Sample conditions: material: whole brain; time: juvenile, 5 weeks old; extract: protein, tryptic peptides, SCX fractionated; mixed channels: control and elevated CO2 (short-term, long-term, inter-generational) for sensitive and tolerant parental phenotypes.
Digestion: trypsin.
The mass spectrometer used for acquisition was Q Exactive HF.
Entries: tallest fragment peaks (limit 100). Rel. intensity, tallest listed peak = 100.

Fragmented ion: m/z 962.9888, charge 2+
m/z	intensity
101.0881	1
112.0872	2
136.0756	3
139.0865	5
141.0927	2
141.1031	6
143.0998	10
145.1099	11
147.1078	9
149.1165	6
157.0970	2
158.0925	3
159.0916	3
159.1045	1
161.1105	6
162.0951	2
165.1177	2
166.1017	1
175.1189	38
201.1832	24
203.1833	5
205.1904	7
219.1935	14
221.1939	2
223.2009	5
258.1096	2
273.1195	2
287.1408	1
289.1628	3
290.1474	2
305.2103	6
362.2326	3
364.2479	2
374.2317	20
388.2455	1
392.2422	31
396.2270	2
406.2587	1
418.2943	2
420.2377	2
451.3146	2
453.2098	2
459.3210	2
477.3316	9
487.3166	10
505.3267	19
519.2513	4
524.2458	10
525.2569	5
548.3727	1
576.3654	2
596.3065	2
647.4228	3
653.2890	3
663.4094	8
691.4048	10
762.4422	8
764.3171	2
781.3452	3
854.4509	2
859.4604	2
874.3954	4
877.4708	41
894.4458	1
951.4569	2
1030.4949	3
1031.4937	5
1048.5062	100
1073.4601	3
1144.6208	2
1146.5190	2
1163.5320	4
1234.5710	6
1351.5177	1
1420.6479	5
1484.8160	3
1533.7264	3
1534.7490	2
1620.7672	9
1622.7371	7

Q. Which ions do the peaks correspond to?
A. immonium R-17 (112.0872); immonium Y (136.0756); y1-17 (158.0925); immonium W (159.0916); y1 (175.1189); internal-QE (258.1096); y2-17 (273.1195); y2 (290.1474); tag ion (305.2103); a1 (364.2479); b1 (392.2422); internal-PGIQ (396.2270); y3 (453.2098); a2 (477.3316); b2-18 (487.3166); b2 (505.3267); y4 (524.2458); internal-PGIQEA (596.3065); y5 (653.2890); a3 (663.4094); b3 (691.4048); b4 (762.4422); y6-17 (764.3171); y6 (781.3452); b5-18 (859.4604); b5 (877.4708); y8 (951.4569); y9-18 (1030.4949); y9 (1048.5062); b8 (1144.6208); y10-17 (1146.5190); y10 (1163.5320); y11 (1234.5710); y12 (1420.6479); y13 (1533.7264)

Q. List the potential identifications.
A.
* [iTRAQ8plex]-SLWADPGIQEAYDR: confident